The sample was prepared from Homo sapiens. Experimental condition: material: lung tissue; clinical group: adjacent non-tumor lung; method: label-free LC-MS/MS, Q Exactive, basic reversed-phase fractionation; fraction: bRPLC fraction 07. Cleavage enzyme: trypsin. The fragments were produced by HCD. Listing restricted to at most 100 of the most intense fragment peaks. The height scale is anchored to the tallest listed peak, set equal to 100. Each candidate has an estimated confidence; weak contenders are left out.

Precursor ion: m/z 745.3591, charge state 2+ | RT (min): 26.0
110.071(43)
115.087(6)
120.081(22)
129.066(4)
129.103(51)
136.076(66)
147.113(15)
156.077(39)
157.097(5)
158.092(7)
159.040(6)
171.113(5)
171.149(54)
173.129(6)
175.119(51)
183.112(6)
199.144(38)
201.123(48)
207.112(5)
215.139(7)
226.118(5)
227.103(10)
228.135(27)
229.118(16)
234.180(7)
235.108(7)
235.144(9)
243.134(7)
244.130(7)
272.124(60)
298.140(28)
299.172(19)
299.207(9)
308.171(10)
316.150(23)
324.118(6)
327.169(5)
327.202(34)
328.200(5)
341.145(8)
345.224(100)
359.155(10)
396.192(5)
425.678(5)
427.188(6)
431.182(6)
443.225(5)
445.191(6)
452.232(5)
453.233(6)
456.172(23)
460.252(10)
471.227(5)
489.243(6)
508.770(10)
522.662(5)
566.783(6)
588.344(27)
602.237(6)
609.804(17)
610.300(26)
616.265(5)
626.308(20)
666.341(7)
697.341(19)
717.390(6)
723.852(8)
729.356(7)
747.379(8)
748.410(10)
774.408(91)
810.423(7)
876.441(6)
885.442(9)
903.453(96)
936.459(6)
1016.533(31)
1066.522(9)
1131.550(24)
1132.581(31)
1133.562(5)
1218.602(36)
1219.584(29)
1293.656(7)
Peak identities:
y1 +R 175.119
y3 +GI 345.224
y4 +D 460.252
y5 +K 588.344
y6 +E 717.390
y7 +G 774.408
y8 +E 903.453
y8^2+ 452.232
y9 +I 1016.533
y9^2+ 508.770
y10 +D 1131.550
y11 +S 1218.602
y11^2+ 609.804
y12^2+ +I 666.341
b1 +(carb)-D 159.040
b2 +I 272.124
b3 +S 359.155
y1-NH3 158.092
y3-NH3 328.200
y4-NH3 443.225
y8-H2O 885.442
b3-H2O 341.145
b4-H2O 456.172
a2 244.130
GI internal 171.113
IS-CO internal 173.129
IS-H2O internal 183.112
IS internal 201.123
IE-CO internal 215.139
DI internal 229.118
IE internal 243.134
ISD-H2O internal 298.140
ISD internal 316.150
SDIE internal 445.191
Proposed sequence: (carb)-DISDIEGEKDGIR (99%)
PTMs: carbamylation on the N-terminus
Precursor error: -1.3 ppm
Explained intensity: 52%
Bond coverage: 11 of 12
Observed mass: 1488.704 Da